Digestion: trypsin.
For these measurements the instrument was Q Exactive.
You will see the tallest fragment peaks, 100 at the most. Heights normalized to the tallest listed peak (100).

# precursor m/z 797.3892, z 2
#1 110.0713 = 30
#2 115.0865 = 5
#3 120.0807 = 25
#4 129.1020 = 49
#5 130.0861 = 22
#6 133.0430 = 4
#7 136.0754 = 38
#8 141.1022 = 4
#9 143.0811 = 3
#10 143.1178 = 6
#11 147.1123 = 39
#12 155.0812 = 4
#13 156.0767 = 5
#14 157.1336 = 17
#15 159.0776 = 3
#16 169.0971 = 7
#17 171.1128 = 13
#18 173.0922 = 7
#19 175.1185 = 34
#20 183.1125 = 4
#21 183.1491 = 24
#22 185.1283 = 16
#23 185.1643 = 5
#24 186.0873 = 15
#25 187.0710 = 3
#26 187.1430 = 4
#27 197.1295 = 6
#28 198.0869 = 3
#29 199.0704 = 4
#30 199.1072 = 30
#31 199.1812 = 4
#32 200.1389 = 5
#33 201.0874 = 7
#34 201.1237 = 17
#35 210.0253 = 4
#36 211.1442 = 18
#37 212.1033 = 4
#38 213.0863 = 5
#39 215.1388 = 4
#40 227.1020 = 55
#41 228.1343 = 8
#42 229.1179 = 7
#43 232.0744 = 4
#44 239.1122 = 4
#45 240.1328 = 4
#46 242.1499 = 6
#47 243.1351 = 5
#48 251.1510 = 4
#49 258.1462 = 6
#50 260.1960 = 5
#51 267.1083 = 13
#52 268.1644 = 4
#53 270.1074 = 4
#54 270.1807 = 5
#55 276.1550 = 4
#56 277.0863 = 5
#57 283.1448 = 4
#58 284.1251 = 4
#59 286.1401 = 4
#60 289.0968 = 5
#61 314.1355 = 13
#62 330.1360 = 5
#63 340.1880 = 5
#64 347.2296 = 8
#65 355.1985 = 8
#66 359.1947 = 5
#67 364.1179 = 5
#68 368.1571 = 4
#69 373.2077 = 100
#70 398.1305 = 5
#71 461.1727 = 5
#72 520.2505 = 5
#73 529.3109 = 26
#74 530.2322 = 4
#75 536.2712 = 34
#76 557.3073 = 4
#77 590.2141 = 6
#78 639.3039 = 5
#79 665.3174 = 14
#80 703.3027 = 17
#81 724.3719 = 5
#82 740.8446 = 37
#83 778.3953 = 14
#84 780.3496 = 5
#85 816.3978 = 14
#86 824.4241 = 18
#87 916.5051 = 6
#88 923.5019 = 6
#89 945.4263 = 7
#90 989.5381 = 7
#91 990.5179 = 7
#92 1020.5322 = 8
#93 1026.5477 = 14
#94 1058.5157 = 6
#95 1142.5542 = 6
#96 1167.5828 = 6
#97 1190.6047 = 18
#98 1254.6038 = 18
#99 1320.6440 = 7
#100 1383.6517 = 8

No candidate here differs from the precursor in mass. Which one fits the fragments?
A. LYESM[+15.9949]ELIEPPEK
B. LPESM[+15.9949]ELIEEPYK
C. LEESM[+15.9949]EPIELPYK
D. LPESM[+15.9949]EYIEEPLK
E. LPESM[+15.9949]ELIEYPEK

Option E, LPESM[+15.9949]ELIEYPEK. Matching b and y ions: 4 for A, 13 for B, 4 for C, 10 for D and 15 for E.

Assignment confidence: firm, 99%
Annotation:
129.1020	y1-H2O
130.0861	y1-NH3
136.0754	imm. Y
147.1123	y1
183.1491	a2
211.1442	b2
258.1462	y2-H2O
276.1550	y2
314.1355	int PES
340.1880	b3
355.1985	y3-H2O
364.1179	int ESM[+15.9949]
373.2077	y3
461.1727	int PESM[+15.9949]
536.2712	y4
590.2141	int PESM[+15.9949]E
639.3039	b6-CH4SO
665.3174	y5
703.3027	b6
740.8446	y12++
778.3953	y6
1020.5322	y8
1058.5157	b9
1167.5828	y9
1190.6047	y10-CH4SO
1254.6038	y10
1383.6517	y11